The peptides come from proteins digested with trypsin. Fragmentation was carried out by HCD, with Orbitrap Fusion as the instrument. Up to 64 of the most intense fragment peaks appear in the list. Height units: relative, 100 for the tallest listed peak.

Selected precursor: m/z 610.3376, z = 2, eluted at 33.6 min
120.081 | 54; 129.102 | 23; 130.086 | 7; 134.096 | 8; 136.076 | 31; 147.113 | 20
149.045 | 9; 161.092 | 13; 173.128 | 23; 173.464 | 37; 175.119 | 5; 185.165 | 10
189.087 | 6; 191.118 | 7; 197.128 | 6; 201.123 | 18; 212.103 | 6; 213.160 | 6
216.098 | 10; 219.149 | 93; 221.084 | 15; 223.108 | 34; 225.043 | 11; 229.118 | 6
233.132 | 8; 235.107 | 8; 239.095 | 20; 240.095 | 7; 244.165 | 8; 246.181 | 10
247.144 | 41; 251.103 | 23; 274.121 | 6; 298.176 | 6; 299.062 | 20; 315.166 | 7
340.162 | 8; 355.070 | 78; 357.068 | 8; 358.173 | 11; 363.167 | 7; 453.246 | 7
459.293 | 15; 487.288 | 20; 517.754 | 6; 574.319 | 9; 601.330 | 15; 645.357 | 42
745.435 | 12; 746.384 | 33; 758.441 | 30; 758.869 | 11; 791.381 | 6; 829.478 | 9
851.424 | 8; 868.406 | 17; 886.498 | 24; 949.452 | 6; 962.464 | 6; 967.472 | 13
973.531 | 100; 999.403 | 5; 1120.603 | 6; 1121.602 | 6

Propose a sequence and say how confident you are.
VFSGAIADGGVVK
ID confidence: almost certain

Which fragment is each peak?
120.081: F immonium
129.102: y1-H2O+
130.086: y1-NH3+
147.113: y1+
216.098: SGA internal
219.149: a2+
235.107: FS internal
246.181: y2+
247.144: b2+
363.167: FSGA internal
459.293: y5+
574.319: y6+
601.330: precursor-H2O++
645.357: y7+
758.441: y8+
829.478: y9+
886.498: y10+
973.531: y11+
1120.603: y12+
1121.602: y12+ iso1

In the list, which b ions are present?
b2.

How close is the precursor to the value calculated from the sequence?
Calculation gives m/z 610.3377, hence an error of -0.2 ppm.